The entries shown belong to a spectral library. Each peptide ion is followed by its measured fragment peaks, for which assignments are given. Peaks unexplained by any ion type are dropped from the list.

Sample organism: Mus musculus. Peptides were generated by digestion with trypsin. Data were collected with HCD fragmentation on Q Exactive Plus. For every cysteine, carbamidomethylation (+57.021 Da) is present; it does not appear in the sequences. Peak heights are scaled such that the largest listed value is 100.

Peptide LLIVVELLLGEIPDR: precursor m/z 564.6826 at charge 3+
1) m/z = 143.117, y = 2, ann = LG-28 internal
2) m/z = 171.113, y = 5, ann = LG internal
3) m/z = 175.119, y = 28, ann = y1
4) m/z = 185.164, y = 6, ann = IV-28 internal
5) m/z = 187.071, y = 5, ann = GE internal
6) m/z = 194.103, y = 4, ann = y3^2+
7) m/z = 199.180, y = 33, ann = a2
8) m/z = 213.159, y = 5, ann = IV internal
9) m/z = 227.175, y = 30, ann = b2
10) m/z = 229.119, y = 6, ann = VE internal
11) m/z = 243.133, y = 2, ann = EL internal
12) m/z = 300.156, y = 7, ann = LGE internal
13) m/z = 312.228, y = 2, ann = IVV internal
14) m/z = 326.242, y = 5, ann = LIV internal
15) m/z = 328.186, y = 5, ann = VVE internal
16) m/z = 340.259, y = 11, ann = b3
17) m/z = 342.202, y = 10, ann = VEL internal
18) m/z = 356.215, y = 7, ann = ELL internal
19) m/z = 370.171, y = 18, ann = y3-17
20) m/z = 387.198, y = 42, ann = y3
21) m/z = 425.311, y = 4, ann = LIVV internal
22) m/z = 439.327, y = 10, ann = b4
23) m/z = 441.267, y = 10, ann = IVVE internal
24) m/z = 455.286, y = 11, ann = VELL internal
25) m/z = 469.302, y = 6, ann = ELLL internal
26) m/z = 500.283, y = 31, ann = y4
27) m/z = 538.395, y = 7, ann = b5
28) m/z = 629.321, y = 15, ann = y5
29) m/z = 667.438, y = 29, ann = b6
30) m/z = 686.346, y = 100, ann = y6
31) m/z = 752.527, y = 2, ann = a7
32) m/z = 780.523, y = 13, ann = b7
33) m/z = 799.430, y = 42, ann = y7
34) m/z = 893.607, y = 2, ann = b8
35) m/z = 912.519, y = 8, ann = y8
36) m/z = 1025.604, y = 3, ann = y9
Chance of being right: 99%

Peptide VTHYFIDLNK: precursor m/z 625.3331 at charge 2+
1) m/z = 87.056, y = 10, ann = imm(N)
2) m/z = 110.071, y = 100, ann = imm(H)
3) m/z = 120.081, y = 18, ann = imm(F)
4) m/z = 129.102, y = 85, ann = y1-18
5) m/z = 130.086, y = 28, ann = y1-17
6) m/z = 136.076, y = 36, ann = imm(Y)
7) m/z = 147.113, y = 45, ann = y1
8) m/z = 173.128, y = 19, ann = a2
9) m/z = 183.113, y = 9, ann = b2-18
10) m/z = 201.123, y = 17, ann = b2
11) m/z = 228.134, y = 9, ann = LN internal
12) m/z = 229.118, y = 8, ann = ID internal
13) m/z = 239.114, y = 23, ann = TH internal
14) m/z = 244.129, y = 19, ann = y2-17
15) m/z = 261.156, y = 38, ann = y2
16) m/z = 273.134, y = 20, ann = HY-28 internal
17) m/z = 301.129, y = 31, ann = HY internal
18) m/z = 311.139, y = 12, ann = YF internal
19) m/z = 320.171, y = 30, ann = b3-18
20) m/z = 338.182, y = 45, ann = b3
21) m/z = 374.240, y = 29, ann = y3
22) m/z = 376.186, y = 11, ann = FID internal
23) m/z = 402.177, y = 11, ann = THY internal
24) m/z = 448.194, y = 7, ann = HYF internal
25) m/z = 473.250, y = 10, ann = a4
26) m/z = 489.267, y = 24, ann = y4
27) m/z = 501.245, y = 23, ann = b4
28) m/z = 525.274, y = 40, ann = y8^2+
29) m/z = 539.248, y = 13, ann = YFID internal
30) m/z = 549.241, y = 6, ann = THYF internal
31) m/z = 561.280, y = 6, ann = HYFI internal
32) m/z = 575.797, y = 15, ann = y9^2+
33) m/z = 602.351, y = 14, ann = y5
34) m/z = 620.315, y = 6, ann = a5
35) m/z = 648.313, y = 15, ann = b5
36) m/z = 749.418, y = 36, ann = y6
37) m/z = 761.397, y = 11, ann = b6
38) m/z = 876.424, y = 23, ann = b7
39) m/z = 912.481, y = 52, ann = y7
40) m/z = 1049.539, y = 13, ann = y8
Chance of being right: 99%